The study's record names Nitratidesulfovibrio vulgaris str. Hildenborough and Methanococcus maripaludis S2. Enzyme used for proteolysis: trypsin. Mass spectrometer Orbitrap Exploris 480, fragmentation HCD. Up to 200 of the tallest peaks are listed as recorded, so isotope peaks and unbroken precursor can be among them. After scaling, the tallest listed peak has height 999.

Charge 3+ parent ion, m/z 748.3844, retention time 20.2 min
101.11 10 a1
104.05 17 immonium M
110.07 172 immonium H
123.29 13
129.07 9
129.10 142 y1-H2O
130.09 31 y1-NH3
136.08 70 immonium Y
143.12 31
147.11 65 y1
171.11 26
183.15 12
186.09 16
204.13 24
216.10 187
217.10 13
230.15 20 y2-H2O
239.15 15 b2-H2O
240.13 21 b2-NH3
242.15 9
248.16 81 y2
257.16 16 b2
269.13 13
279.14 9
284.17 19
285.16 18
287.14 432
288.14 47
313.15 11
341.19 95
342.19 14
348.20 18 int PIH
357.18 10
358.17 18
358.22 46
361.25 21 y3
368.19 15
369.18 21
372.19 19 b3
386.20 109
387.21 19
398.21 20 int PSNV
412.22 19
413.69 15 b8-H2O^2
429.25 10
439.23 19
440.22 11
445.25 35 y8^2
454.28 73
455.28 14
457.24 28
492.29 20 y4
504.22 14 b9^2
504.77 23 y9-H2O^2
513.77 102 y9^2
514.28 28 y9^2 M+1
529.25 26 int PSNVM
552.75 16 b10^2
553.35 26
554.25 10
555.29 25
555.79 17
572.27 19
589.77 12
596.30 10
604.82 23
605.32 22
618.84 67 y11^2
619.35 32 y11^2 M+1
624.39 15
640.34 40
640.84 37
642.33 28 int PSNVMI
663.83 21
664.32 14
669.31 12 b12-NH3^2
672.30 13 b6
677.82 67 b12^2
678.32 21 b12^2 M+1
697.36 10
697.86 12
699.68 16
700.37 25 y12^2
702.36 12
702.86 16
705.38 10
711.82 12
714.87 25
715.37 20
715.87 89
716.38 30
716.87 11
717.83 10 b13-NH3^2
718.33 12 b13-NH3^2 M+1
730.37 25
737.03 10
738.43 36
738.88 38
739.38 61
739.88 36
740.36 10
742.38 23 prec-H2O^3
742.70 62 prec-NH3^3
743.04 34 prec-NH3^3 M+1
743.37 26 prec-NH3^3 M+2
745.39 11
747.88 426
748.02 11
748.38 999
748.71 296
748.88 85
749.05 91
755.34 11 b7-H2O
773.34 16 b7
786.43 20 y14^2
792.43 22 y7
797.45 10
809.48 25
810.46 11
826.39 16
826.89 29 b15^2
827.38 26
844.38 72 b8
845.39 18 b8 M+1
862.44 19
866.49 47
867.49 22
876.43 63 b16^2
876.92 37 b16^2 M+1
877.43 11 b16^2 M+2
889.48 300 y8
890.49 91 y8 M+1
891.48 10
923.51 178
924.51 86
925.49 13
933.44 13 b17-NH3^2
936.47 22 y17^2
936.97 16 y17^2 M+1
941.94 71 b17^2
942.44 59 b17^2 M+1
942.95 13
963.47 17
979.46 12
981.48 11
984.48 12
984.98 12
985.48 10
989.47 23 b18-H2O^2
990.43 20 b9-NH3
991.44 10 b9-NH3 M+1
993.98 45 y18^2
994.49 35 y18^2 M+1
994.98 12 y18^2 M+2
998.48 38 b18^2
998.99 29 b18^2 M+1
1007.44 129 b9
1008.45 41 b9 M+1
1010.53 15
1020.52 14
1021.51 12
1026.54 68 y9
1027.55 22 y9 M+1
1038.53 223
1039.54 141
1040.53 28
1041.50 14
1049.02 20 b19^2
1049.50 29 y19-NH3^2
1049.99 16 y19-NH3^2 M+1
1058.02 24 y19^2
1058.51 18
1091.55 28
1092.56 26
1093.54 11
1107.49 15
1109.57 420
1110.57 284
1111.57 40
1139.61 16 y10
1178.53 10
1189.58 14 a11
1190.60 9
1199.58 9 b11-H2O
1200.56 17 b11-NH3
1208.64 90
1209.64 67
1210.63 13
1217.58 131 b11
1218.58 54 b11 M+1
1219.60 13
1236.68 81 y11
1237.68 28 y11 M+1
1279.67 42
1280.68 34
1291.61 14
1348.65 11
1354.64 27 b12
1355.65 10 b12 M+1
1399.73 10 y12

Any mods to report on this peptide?
No reportable modification.

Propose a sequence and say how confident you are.
1. KQDGNETAYPIHPSNVMITK: probable, 90%

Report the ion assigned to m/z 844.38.
For m/z 844.38, the assignment is b8: the first 8 residues (KQDGNETA), charge 1+.

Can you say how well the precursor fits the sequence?
Computed m/z 748.3757, giving +11.6 ppm error.

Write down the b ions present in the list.
b2, b3, b6, b7, b8, b9, b10, b11, b12, b15, b16, b17, b18 and b19.